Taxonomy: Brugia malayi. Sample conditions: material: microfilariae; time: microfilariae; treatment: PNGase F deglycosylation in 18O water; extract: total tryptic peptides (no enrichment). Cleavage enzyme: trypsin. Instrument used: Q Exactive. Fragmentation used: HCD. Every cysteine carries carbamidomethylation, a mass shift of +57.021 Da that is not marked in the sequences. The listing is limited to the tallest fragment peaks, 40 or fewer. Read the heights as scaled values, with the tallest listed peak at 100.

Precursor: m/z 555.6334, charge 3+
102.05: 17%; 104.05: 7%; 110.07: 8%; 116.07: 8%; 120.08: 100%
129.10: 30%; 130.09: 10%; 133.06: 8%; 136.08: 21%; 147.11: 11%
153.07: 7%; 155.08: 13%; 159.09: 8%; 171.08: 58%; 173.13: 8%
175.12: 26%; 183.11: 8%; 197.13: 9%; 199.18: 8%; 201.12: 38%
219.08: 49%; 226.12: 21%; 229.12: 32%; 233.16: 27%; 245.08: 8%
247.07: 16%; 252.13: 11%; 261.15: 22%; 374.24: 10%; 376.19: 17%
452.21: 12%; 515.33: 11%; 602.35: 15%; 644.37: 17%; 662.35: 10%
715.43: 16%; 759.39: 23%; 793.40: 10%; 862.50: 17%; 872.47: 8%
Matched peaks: 175.12 is y1 +R, 515.33 is y4 +NLL, 644.37 is y5 +E, 759.39 is y6 +D, 872.47 is y7 +L, 662.35 is y12 2+, 229.12 is b2 +VE, 793.40 is b8, 201.12 is a2, 226.12 is PGA internal, 252.13 is PPG internal, 452.21 is PPGAE internal, 102.05 is E immonium
Leading candidate: VELPPGAELDENLLR
P(correct): 0.99
Mods: none; Molecular formula: C73H121N19O25; Monoisotopic mass: 1663.8781 Da; Bond coverage: 7 of 14; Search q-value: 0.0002
Probable second peptide in the scan: DMFIDIINK, 2+, precursor 554.79. Ions: 147.11 is y1, 247.07 is b2, 261.15 is y2, 374.24 is y3, 602.35 is y5, 715.43 is y6, 862.50 is y7